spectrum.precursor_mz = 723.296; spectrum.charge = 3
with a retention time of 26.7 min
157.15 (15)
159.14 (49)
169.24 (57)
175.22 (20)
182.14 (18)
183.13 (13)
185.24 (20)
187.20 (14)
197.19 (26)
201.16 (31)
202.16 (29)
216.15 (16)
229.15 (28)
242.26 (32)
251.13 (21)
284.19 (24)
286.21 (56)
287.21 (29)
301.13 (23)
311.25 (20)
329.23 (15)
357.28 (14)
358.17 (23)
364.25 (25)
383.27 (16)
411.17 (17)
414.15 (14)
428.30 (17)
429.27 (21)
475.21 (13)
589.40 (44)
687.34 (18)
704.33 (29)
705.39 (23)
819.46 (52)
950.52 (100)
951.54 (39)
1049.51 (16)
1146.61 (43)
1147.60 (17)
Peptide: SNNDYQWNPVMDDNGNER, 0.99
Formula: C88H126N28O35S | Calculated monoisotopic mass: 2166.8661 Da | Backbone bonds with an ion: 8 of 17 | Protein: Hemocytin isoform X1 (LOC411597, A0A7M7GRN2) | Location: 2240-2257 | Organism: Apis mellifera | Precursor neutral mass: 2166.866 Da | Order not shown by the fragments: S1-D4, Y5-N8, G15-E17
Peak annotations: {"y1-H2O": 157.15, "imm. W": 159.14, "y1": 175.22, "b2-NH3": 185.24, "b4 2+": 216.15, "y2-H2O": 286.21, "b4-NH3": 414.15, "y4": 475.21, "y5": 589.40, "y6-NH3": 687.34, "y6 or b6-H2O": 704.33, "y7": 819.46, "y8": 950.52, "y8 13C": 951.54, "y9": 1049.51, "y10": 1146.61, "y10 13C": 1147.60}

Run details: Taxon: Apis mellifera. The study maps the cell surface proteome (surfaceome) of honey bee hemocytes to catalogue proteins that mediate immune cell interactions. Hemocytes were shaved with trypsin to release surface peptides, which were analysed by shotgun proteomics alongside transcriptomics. Conditions of this sample: material: hemocytes; extract: cell-surface tryptic shaving peptides. Cleavage enzyme: trypsin. The mass spectrometer used was Orbitrap Exploris 240, with HCD as the fragmentation method. Fragment m/z values are accurate only to about 0.5.